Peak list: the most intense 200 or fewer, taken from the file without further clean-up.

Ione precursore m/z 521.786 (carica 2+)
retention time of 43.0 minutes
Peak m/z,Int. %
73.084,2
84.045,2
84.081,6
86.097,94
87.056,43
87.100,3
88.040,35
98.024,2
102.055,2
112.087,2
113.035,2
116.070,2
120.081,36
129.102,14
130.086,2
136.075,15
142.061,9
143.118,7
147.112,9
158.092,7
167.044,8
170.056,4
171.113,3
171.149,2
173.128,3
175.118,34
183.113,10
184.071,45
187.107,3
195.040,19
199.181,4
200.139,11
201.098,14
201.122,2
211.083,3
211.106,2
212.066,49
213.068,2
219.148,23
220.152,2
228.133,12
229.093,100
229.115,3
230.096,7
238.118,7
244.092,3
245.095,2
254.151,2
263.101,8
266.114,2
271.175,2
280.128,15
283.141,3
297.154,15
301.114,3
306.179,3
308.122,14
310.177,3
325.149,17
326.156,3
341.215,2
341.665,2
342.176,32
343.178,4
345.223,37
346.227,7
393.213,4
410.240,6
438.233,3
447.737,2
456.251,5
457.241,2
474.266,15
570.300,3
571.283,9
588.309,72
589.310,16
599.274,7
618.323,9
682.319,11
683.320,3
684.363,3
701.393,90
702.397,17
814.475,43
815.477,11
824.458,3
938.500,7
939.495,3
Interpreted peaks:
y1: 175.12
y3: 345.22
y4: 474.27
y5: 588.31
y6: 701.39
y7: 814.48
b2: 229.09
b3: 342.18
y1-NH3: 158.09
y2-NH3: 271.18
y4-H2O: 456.25
y4-NH3: 457.24
y5-H2O: 570.30
y5-NH3: 571.28
y6-NH3: 684.36
b2-H2O: 211.08
b2-NH3: 212.07
b3-NH3: 325.15
b4-NH3: 438.23
a1: 87.06
a2: 201.10
int. GI-CO: 143.12
int. GI: 171.11
int. NL-CO: 200.14
int. NL: 228.13
int. NE: 244.09
int. NEG: 301.11
int. NLL: 341.22
imm(E-H2O): 84.05
imm(L/I): 86.10
imm(E): 102.06
imm(R-NH3): 112.09
imm(L/I) isotope: 87.10
b2-NH3 isotope: 213.07
b2 isotope: 230.10
b3-NH3 isotope: 326.16
b3 isotope: 343.18
y3 isotope: 346.23
y5 isotope: 589.31
y6 isotope: 702.40
y7 isotope: 815.48
Possible identities: {"NNLLNEGIR": "almost certain"}
Calculated mass: 1041.5567 Da; Bond coverage: 6 of 8; Protein: Photosystem II D2 protein (psbD, G9FIC0); Organism: Phaeocystis antarctica; Order not fixed by the main ion series: G7-I8

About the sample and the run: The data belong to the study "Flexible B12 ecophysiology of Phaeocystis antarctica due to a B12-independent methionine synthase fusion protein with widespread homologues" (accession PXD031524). The material is from Phaeocystis antarctica. Digested with trypsin. Spectrometer: Q Exactive.